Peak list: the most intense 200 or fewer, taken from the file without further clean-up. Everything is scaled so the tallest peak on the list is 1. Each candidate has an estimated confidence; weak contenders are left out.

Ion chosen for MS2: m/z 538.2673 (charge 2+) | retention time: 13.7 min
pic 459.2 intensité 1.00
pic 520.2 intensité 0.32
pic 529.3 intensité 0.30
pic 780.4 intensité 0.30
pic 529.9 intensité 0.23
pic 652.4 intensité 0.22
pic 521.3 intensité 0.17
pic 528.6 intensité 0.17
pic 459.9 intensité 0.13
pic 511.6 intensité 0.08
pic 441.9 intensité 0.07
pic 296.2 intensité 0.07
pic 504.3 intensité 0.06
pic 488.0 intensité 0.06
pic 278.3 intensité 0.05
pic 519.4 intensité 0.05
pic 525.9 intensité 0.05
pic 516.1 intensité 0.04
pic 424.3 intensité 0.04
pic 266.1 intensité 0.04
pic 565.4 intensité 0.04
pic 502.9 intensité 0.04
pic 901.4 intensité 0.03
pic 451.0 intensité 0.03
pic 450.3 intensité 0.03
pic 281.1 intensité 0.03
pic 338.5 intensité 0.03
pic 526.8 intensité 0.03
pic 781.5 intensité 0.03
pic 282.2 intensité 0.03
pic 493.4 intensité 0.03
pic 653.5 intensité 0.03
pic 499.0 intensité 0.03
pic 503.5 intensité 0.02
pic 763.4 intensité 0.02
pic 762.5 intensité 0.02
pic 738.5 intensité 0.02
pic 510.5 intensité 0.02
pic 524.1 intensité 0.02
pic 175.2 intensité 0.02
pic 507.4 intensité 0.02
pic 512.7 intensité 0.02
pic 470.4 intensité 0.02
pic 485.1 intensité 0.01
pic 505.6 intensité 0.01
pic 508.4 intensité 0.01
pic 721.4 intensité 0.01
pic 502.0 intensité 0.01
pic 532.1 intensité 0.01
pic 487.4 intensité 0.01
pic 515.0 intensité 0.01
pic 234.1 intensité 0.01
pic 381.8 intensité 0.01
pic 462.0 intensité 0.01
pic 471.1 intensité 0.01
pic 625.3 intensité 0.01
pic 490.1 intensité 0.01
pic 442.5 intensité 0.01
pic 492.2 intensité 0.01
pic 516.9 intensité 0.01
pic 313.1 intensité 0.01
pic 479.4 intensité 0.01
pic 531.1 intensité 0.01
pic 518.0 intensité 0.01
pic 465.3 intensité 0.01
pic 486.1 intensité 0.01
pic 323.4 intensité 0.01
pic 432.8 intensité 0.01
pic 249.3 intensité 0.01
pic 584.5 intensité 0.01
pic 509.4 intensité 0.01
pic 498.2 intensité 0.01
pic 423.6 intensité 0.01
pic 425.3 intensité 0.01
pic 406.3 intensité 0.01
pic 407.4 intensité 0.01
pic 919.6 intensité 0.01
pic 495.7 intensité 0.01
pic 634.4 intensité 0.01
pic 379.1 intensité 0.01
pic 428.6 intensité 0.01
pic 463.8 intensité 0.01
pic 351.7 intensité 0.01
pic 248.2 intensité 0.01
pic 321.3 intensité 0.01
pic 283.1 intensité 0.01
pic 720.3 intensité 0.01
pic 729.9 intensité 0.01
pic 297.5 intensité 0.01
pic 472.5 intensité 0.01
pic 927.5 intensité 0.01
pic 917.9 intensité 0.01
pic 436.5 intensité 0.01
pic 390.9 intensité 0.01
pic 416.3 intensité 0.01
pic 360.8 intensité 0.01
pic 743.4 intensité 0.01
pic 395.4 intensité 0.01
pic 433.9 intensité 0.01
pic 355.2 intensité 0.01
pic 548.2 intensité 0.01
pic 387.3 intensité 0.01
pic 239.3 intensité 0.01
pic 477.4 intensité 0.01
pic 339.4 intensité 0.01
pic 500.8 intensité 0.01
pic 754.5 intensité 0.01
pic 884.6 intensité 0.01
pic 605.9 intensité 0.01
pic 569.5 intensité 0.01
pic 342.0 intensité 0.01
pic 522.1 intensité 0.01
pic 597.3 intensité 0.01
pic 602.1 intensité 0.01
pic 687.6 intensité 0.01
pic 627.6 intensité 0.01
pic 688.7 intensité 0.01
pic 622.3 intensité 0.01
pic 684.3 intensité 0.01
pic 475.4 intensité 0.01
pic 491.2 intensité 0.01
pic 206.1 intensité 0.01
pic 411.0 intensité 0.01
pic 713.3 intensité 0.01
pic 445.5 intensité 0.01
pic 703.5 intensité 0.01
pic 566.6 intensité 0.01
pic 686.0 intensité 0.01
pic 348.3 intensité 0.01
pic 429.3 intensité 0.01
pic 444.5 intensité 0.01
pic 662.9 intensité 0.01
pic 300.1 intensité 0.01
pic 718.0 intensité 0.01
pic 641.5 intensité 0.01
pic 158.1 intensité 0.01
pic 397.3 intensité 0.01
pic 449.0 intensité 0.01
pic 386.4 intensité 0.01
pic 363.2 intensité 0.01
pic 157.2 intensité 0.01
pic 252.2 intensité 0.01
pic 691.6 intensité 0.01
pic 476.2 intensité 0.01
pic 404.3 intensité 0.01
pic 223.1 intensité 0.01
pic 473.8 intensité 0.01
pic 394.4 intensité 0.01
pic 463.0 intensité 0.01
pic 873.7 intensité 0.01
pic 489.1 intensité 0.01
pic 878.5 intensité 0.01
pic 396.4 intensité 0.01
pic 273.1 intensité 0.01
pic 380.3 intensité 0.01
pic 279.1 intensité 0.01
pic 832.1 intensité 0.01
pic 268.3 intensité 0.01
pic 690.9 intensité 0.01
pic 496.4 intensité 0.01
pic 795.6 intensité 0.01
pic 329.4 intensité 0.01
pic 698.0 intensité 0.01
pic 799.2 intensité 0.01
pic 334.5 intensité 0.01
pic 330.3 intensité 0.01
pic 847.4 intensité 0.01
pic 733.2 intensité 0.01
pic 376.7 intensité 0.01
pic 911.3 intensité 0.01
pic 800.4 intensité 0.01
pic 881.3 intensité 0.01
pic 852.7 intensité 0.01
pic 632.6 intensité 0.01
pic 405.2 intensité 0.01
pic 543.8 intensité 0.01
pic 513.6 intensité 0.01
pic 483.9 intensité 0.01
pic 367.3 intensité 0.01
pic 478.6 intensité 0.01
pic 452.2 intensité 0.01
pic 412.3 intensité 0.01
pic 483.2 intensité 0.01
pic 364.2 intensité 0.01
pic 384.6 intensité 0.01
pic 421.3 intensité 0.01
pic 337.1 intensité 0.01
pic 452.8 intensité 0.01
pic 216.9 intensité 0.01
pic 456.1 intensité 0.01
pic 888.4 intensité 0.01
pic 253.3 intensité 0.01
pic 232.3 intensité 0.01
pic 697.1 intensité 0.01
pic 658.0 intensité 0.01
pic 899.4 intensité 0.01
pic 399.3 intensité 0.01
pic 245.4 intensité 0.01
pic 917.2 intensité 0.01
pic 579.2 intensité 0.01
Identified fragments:
mz,ion
565.4,y4
652.4,y5 +S
780.4,y6 +Q
459.2,y7++ +H
488.0,y8++ +G
296.2,b3 +TGH
424.3,b4 +Q
511.6,b5 +S
738.5,b7 +NL
901.4,b8 +Y
762.5,y6-H2O
763.4,y6-NH3
278.3,b3-H2O
493.4,b5-H2O
529.3,parent-H2O++
425.3,b4 13C
512.7,b5 13C
566.6,y4 13C
653.5,y5 13C
781.5,y6 13C
What it could be:
* TGHQSNLYR, 0.99
Mods: none
Precursor mass error: -0.6 ppm
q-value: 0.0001

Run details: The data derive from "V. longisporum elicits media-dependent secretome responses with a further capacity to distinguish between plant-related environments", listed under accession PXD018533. Sample species: Verticillium longisporum. Recorded for this sample: strain: Vl43; material: culture supernatant (exoproteome); medium: simulated xylem medium; time: 4 days in test medium after 4 days pre-culture. The protease here was trypsin. Data were collected with CID fragmentation on LTQ Orbitrap Velos. Fragment m/z values are accurate only to about 0.5.